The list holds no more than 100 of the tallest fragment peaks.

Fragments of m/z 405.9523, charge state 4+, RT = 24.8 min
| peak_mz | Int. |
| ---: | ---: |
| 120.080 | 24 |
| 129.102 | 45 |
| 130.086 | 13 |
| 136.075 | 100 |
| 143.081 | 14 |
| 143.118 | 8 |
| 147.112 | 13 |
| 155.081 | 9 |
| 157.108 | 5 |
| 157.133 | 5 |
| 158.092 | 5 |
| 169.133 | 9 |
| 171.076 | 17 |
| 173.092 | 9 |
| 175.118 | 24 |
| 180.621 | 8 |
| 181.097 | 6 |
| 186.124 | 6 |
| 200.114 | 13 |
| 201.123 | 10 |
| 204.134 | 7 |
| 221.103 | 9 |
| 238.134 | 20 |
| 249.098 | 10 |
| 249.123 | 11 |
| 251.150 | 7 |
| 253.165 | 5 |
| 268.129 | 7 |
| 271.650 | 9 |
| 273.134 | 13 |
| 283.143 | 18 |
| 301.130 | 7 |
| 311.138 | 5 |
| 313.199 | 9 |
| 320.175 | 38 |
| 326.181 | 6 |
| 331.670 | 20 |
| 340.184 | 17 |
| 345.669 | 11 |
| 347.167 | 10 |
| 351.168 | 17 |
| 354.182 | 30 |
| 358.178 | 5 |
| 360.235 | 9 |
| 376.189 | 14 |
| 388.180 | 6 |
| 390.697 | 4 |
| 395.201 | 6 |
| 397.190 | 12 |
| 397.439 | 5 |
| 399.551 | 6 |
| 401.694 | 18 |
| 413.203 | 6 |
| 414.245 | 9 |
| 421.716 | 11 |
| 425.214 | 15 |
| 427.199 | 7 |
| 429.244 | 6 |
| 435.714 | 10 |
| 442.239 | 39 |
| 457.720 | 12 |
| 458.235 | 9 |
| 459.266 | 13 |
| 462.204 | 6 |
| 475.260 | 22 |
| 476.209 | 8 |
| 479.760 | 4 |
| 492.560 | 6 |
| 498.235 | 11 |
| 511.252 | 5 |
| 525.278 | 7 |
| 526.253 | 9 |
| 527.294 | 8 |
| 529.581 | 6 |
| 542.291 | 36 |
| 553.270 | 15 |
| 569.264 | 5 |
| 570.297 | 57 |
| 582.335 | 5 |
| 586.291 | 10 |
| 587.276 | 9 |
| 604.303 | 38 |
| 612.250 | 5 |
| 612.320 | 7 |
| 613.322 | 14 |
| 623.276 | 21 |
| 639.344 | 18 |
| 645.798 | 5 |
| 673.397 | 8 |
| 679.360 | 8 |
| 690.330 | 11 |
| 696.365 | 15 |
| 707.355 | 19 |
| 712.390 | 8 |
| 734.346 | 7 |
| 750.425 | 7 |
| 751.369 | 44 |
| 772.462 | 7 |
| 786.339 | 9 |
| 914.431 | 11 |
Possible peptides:
1. (carb)-RIEQHYFEDRGK (confidence 0.99)
Mods: carbamylation on the N-terminus
Mass error: -0.2 ppm
Explained intensity: 57%
Backbone bonds with an ion: 11 of 11
Order taken from the database: none
Peak identities: 147.112 -> y_1+ | 204.134 -> y_2+ | 360.235 -> y_3+ | 180.621 -> y_3++ | 475.260 -> y_4+ | 238.134 -> y_4++ | 604.303 -> y_5+ | 751.369 -> y_6+ | 376.189 -> y_6++ | 914.431 -> y_7+ | 457.720 -> y_7++ | 526.253 -> y_8++ | 351.168 -> y_8+++ | 200.114 -> b_1+ | 313.199 -> b_2+ | 442.239 -> b_3+ | 570.297 -> b_4+ | 707.355 -> b_5+ | 354.182 -> b_5++ | 435.714 -> b_6++ | 129.102 -> y_1-H2O+ | 130.086 -> y_1-NH3+ | 186.124 -> y_2-H2O+ | 458.235 -> y_4-NH3+ | 586.291 -> y_5-H2O+ | 587.276 -> y_5-NH3+ | 734.346 -> y_6-NH3+ | 645.798 -> y_10-H2O++ | 425.214 -> b_3-NH3+ | 553.270 -> b_4-NH3+ | 690.330 -> b_5-NH3+ | 345.669 -> b_5-NH3++ | 427.199 -> b_6-NH3++ | 414.245 -> a_3+ | 679.360 -> a_5+ | 401.694 -> precursor-NH3++++ | 273.134 -> int. HY-CO | 283.143 -> int. YF-CO | 301.130 -> int. HY | 311.138 -> int. YF | 120.080 -> immonium F | 136.075 -> immonium Y

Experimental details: The biological material was derived from Homo sapiens. Sample conditions: clinical group: histologically normal; time: fetal; material: testis; extract: basic reversed-phase peptide fractionation; method: basic reversed-phase fractionation, LTQ Orbitrap Elite; fraction: 29. Proteins were digested with trypsin. Fragmentation technique: HCD.